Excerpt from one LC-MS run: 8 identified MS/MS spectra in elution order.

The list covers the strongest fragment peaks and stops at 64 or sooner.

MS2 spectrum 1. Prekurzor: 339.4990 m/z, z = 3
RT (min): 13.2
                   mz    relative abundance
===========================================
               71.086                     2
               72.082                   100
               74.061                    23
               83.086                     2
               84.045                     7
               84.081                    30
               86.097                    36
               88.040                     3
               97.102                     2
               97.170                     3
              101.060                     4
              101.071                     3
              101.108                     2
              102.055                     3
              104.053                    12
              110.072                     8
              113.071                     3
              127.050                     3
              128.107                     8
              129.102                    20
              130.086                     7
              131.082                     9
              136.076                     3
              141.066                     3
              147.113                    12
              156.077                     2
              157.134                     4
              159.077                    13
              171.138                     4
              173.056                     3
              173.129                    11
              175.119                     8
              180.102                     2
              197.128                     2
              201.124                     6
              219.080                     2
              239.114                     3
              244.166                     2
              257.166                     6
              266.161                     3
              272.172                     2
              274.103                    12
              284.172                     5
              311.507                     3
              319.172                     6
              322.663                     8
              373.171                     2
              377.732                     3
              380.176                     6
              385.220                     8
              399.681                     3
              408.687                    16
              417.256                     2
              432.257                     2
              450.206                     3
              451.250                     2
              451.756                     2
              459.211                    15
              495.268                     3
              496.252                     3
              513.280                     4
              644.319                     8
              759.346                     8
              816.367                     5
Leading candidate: VTGDMQTHK
Estimated confidence: 99%
Other candidates: none found
Modified residues: none | Share of listed intensity explained: 76% | From protein: Adenylyl cyclase-associated protein (capt, Q9VPX6) | Residues: 586-594
Explained peaks:
y1	147.113
y1^2	74.061
y2	284.172
y3	385.220
y4	513.280
y5	644.319
y5^2	322.663
y6	759.346
y6^2	380.176
y7	816.367
y7^2	408.687
y8^2	459.211
b2	201.124
b4	373.171
y1-18	129.102
y1-17	130.086
y2-18	266.161
y4-18	495.268
y4-17	496.252
y7-18^2	399.681
y8-18^2	450.206
a2	173.129
int. TG-28	131.082
int. TG-18	141.066
int. TG	159.077
int. GD	173.056
int. TH	239.114
int. TGD	274.103
V immonium	72.082
Q-17 immonium	84.045
K-17 immonium	84.081
D immonium	88.040
Q immonium	101.071
K immonium	101.108
M immonium	104.053
H immonium	110.072

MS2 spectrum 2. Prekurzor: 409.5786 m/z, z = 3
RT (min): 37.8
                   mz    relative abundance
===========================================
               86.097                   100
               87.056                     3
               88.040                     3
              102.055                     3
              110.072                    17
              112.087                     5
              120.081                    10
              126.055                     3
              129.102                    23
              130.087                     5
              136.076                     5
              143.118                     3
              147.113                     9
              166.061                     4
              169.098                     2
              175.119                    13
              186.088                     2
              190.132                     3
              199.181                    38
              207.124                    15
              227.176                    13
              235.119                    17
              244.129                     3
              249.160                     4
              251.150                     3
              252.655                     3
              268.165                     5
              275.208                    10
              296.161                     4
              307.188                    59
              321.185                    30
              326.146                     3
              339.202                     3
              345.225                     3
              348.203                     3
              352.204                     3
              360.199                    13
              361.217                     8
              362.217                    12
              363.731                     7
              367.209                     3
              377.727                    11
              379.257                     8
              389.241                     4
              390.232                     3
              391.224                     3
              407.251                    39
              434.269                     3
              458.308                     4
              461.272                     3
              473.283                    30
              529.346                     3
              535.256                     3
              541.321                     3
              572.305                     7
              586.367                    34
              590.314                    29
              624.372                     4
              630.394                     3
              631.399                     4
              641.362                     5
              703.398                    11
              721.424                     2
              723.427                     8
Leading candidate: RIHPHLIGQR
Estimated confidence: 99%
Other candidates: none found
Modified residues: none | Share of listed intensity explained: 61% | From protein: Drosophila dodeca-satellite protein 1 (Dp1, Q9U982) | Residues: 1156-1165
Explained peaks:
y1	175.119
y3	360.199
y4	473.283
y5	586.367
y6	723.427
y6^2	362.217
b3	407.251
b4^2	252.655
b5	641.362
b5^2	321.185
b6^2	377.727
b7^2	434.269
b3-18	389.241
a3	379.257
int. LI-28	199.181
int. HP-28	207.124
int. LI	227.176
int. HP	235.119
int. IH	251.150
int. IHP	348.203
L/I immonium	86.097
H immonium	110.072
R-17 immonium	112.087
Further peaks fit a co-eluting peptide: ANTALVAR, charge 2, m/z 408.24; its peaks: b2 186.088, y3 345.225, y4 458.308, y5 529.346, y6 630.394

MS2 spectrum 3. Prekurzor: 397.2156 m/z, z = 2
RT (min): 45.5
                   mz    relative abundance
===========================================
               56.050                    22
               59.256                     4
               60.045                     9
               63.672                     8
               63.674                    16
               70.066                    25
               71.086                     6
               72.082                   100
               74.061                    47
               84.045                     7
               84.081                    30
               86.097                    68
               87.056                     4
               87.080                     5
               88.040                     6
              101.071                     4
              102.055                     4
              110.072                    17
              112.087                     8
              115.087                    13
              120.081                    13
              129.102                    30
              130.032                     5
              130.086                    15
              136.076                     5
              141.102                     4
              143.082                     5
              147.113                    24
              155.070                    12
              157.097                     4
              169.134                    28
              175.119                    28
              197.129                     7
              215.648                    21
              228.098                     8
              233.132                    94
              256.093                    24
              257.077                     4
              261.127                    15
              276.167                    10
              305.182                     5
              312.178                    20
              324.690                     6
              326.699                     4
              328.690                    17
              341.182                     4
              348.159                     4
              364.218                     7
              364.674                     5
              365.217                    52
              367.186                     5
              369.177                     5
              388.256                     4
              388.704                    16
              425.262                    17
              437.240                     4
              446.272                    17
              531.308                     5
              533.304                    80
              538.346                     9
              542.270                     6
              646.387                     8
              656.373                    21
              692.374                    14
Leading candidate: M[+15.9949]ISGLTR
Estimated confidence: 99%
Other candidates: none found
Modified residues: oxidation on M1 | Share of listed intensity explained: 43% | From protein: Nuclear pore complex protein Nup205 (Nup205, Q8IQV9) | Residues: 526-532
Explained peaks:
y1	175.119
y2	276.167
y4	446.272
y5	533.304
y6	646.387
b2	261.127
b3	348.159
b2-64	197.129
b4-64	341.182
a2	233.132
p-64^2	365.217
p-17^2	388.704
S immonium	60.045
T immonium	74.061
L/I immonium	86.097
R-17 immonium	112.087

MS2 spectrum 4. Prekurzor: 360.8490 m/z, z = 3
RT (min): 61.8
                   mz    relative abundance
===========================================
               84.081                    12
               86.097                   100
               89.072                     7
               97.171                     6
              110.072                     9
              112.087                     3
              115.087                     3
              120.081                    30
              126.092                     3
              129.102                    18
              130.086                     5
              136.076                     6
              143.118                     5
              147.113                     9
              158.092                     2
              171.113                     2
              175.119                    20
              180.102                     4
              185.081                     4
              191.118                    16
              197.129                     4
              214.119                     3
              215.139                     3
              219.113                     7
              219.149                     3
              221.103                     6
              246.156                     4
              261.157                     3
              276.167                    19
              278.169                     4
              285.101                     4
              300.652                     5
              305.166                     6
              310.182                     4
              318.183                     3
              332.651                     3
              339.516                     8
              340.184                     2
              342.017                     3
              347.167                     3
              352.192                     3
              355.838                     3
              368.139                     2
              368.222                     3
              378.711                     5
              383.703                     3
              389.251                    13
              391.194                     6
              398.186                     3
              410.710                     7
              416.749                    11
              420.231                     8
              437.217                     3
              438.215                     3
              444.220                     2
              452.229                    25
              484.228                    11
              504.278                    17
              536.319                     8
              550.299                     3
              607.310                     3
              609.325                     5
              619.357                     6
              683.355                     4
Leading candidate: LM[+15.9949]HM[+15.9949]FLTR
Estimated confidence: 99%
Other candidates: none found
Modified residues: oxidation on M2 and oxidation on M4 | Share of listed intensity explained: 55% | From protein: Transcription-associated protein 1 (Nipped-A, Q8I8U7) | Residues: 2134-2141
Explained peaks:
y1	175.119
y2	276.167
y3	389.251
y4	536.319
y5	683.355
y6^2	410.710
y7^2	484.228
b3	398.186
y1-17	158.092
y5-64	619.357
y6-64^2	378.711
y7-64^2	452.229
b2-64	197.129
p-64^3	339.516
int. LT	215.139
int. M[+15.9949]H	285.101
L/I immonium	86.097
H immonium	110.072
R-17 immonium	112.087
F immonium	120.081

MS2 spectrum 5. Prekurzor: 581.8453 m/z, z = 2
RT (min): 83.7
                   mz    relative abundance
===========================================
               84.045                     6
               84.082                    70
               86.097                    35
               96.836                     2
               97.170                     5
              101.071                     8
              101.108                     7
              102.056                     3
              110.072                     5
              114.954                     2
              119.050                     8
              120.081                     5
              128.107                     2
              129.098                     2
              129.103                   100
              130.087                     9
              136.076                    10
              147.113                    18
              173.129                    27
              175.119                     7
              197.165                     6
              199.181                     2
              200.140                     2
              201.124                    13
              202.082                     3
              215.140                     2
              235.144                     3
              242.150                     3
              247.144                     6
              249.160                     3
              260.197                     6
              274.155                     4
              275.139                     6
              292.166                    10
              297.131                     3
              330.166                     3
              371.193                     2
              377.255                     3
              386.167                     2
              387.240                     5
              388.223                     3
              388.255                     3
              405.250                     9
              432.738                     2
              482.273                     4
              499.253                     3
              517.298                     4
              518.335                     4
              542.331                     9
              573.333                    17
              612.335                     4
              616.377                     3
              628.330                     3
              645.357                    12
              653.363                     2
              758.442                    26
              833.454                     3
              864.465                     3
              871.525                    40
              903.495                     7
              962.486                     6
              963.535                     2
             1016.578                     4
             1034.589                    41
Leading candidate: KYILQEQLK
Estimated confidence: 99%
Other candidates: none found
Modified residues: none | Share of listed intensity explained: 76% | From protein: Lon protease homolog, mitochondrial (Lon, Q7KUT2) | Residues: 434-442
Explained peaks:
y1	147.113
y2	260.197
y3	388.255
y4	517.298
y5	645.357
y6	758.442
y7	871.525
y8	1034.589
b2	292.166
b3	405.250
b4	518.335
b6^2	388.223
b7	903.495
b8	1016.578
y1-18	129.103
y1-17	130.087
y5-17	628.330
b2-18	274.155
b2-17	275.139
b3-18	387.240
a1	101.108
a3	377.255
p-17^2	573.333
int. LQ	242.150
int. LQE	371.193
int. QEQ	386.167
int. LQEQ	499.253
E-18 immonium	84.045
K-17 immonium	84.082
L/I immonium	86.097
Q immonium	101.071
E immonium	102.056
Y immonium	136.076

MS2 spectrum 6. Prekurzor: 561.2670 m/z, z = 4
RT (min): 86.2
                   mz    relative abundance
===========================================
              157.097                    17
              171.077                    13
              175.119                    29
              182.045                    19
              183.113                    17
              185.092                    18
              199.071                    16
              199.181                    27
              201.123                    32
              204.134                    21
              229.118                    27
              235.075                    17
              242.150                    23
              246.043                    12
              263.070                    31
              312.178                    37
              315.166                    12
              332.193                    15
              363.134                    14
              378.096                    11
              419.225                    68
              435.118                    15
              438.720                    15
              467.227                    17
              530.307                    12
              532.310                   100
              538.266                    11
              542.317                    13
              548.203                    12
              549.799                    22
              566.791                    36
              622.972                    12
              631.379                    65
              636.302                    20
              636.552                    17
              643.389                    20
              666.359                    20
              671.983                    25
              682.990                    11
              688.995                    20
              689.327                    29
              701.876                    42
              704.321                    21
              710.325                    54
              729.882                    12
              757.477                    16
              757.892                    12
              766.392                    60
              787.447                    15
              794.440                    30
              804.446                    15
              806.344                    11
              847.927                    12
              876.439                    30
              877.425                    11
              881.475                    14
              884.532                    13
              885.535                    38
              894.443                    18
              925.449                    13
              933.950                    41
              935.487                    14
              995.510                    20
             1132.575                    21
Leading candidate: IDM[+15.9949]DGYEAAKHNSYVLSQGK
Estimated confidence: 99%
Other candidates: none found
Modified residues: oxidation on M3 | Share of listed intensity explained: 57%
Explained peaks:
y2	204.134
y3	332.193
y4	419.225
y5	532.310
y6	631.379
y7	794.440
y8	881.475
y9	995.510
y10	1132.575
y10^2	566.791
y12^2	666.359
y13^2	701.876
y14^2	766.392
y15^2	847.927
y16^2	876.439
y17^2	933.950
y17^3	622.972
y18^3	671.983
y19^3	710.325
b2	229.118
b5	548.203
b14^2	806.344
y3-17	315.166
a2	201.123
int. DM[+15.9949]-28	235.075
int. DM[+15.9949]	263.070
int. DM[+15.9949]D	378.096
int. DM[+15.9949]DG	435.118

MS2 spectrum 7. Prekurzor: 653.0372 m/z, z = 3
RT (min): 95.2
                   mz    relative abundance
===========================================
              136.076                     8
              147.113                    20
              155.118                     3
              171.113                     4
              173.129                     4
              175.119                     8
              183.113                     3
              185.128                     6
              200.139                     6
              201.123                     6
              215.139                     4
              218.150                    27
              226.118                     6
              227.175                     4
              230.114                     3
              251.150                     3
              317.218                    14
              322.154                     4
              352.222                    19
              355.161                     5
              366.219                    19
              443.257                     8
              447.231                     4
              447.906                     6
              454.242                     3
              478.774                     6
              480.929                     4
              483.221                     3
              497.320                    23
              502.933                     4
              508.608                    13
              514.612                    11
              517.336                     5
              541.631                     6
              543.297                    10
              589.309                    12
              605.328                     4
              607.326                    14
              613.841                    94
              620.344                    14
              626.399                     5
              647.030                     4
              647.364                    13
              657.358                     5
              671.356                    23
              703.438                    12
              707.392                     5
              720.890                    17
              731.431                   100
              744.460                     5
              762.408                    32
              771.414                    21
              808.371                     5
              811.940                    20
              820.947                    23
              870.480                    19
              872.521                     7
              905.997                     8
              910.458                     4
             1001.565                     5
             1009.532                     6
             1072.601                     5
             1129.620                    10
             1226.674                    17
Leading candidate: RVQLPHPGAEQQVTVVAK
Estimated confidence: 99%
Other candidates: none found
Modified residues: none | Share of listed intensity explained: 78%
Explained peaks:
y1	147.113
y2	218.150
y3	317.218
y5	517.336
y7	744.460
y8	872.521
y9	1001.565
y10	1072.601
y11	1129.620
y12	1226.674
y12^2	613.841
b4	497.320
b6	731.431
b6^2	366.219
b8^2	443.257
b9^2	478.774
b10^2	543.297
b11^2	607.326
b12^2	671.356
b13^2	720.890
b14^2	771.414
b15^2	820.947
b16^2	870.480
b17^2	905.997
y2-18	200.139
y2-17	201.123
y12-17^2	605.328
b14-18^2	762.408
b15-18^2	811.940
a6	703.438
p-18^3	647.030
p-17^3	647.364
int. VA	171.113
int. PGA	226.118
int. PGAE	355.161
int. PGAEQ	483.221

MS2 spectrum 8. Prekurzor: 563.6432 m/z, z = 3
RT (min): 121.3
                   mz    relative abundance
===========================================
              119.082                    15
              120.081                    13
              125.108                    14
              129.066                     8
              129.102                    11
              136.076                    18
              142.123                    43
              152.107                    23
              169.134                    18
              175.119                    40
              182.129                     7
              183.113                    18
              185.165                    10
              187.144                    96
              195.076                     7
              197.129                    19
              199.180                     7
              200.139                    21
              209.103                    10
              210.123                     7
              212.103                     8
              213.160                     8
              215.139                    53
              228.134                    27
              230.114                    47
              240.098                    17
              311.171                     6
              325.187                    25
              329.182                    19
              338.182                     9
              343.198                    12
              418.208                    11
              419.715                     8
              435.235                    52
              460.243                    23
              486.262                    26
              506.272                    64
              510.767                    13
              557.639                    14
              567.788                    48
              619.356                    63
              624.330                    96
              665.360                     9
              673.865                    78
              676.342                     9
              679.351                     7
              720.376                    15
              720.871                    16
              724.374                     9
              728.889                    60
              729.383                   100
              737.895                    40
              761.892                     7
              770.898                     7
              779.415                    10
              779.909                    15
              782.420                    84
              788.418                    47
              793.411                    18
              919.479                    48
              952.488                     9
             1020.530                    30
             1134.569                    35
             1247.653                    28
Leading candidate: LTQVLNTHYIAPYR
Estimated confidence: 99%
Other candidates: none found
Modified residues: none | Share of listed intensity explained: 79% | From protein: ATP-dependent helicase brm (brm, P25439) | Residues: 912-925
Explained peaks:
y1	175.119
y2	338.182
y3	435.235
y4	506.272
y5	619.356
y6	782.420
y7	919.479
y7^2	460.243
y8	1020.530
y8^2	510.767
y9	1134.569
y9^2	567.788
y10	1247.653
y10^2	624.330
y11^2	673.865
y12^2	737.895
y13^2	788.418
b2	215.139
b3	343.198
y3-17	418.208
y12-18^2	728.889
y12-17^2	729.383
y13-18^2	779.415
y13-17^2	779.909
b2-18	197.129
b3-18	325.187
a2	187.144
p-18^3	557.639
int. VL-28	185.165
int. QV-28	200.139
int. TQ-18	212.103
int. VL	213.160
int. QV	228.134
int. TQ	230.114
int. TQV-18	311.171
int. TQV	329.182
Y immonium	136.076

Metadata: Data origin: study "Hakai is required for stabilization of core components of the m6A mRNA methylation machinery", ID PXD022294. Species sampled: Drosophila melanogaster. Experimental condition: strain: S2R+; material: cells; genotype: control knockdown (lacZ dsRNA). Enzymatic digestion was performed using trypsin. Spectra were recorded on Q Exactive Plus using HCD fragmentation.